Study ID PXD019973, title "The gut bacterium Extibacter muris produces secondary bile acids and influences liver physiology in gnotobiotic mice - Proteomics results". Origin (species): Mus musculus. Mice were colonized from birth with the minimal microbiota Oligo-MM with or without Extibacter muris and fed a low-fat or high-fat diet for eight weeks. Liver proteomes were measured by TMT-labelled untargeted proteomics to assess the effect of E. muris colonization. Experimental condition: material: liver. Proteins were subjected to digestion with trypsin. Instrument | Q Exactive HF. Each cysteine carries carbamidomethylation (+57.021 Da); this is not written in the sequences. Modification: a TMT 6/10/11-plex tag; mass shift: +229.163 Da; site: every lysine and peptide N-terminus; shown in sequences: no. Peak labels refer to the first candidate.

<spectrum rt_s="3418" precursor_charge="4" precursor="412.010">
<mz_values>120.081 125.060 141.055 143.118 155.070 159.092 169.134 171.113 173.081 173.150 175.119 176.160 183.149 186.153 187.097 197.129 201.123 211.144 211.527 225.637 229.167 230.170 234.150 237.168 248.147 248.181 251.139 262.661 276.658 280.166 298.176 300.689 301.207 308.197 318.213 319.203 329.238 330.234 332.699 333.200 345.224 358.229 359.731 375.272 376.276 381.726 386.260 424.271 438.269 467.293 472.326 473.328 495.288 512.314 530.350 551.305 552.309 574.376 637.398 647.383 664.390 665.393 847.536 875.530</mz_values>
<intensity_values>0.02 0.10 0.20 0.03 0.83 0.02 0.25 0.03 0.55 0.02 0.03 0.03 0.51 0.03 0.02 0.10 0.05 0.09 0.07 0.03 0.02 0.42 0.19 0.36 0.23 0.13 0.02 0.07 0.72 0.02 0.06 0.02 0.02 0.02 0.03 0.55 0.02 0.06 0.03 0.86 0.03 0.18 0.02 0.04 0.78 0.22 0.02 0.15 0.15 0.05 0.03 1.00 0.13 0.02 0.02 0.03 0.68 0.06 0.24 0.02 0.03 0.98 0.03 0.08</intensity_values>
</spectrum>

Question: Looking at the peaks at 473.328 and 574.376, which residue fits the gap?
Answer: The gap is 101.048, which matches threonine (T), residue mass 101.048.

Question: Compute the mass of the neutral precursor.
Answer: It is 1644.011 Da, since (m/z − 1.00728) × 4 gives that value.

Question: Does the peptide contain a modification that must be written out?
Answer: Modifications to report: none.

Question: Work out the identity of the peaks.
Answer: 376.28 y1 +K, 473.33 y2 +P, 237.17 y2++, 574.38 y3 +T, 358.23 b1 +Q, 495.29 b2 +H, 248.15 b2++, 552.31 b3 +G, 276.66 b3++, 665.39 b4 +I, 333.20 b4++, 381.73 b5++ +P, 875.53 b6 +I, 438.27 b6++, 647.38 b4-H2O, 330.23 a1, 467.29 a2, 637.40 a4, 847.54 a6, 143.12 int. GI-CO, 169.13 int. PV-CO, 171.11 int. GI, 183.15 int. IP-CO, 197.13 int. PV, 201.12 int. VT, 211.14 int. IP, 280.17 int. PVT-H2O, 298.18 int. PVT, 308.20 int. PIP, 230.17 whole tag

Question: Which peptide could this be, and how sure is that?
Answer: QHGIPIPVTPK (99%)

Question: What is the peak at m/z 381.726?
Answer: m/z 381.726 corresponds to b5++, i.e. the first 5 residues (QHGIP), charge 2+.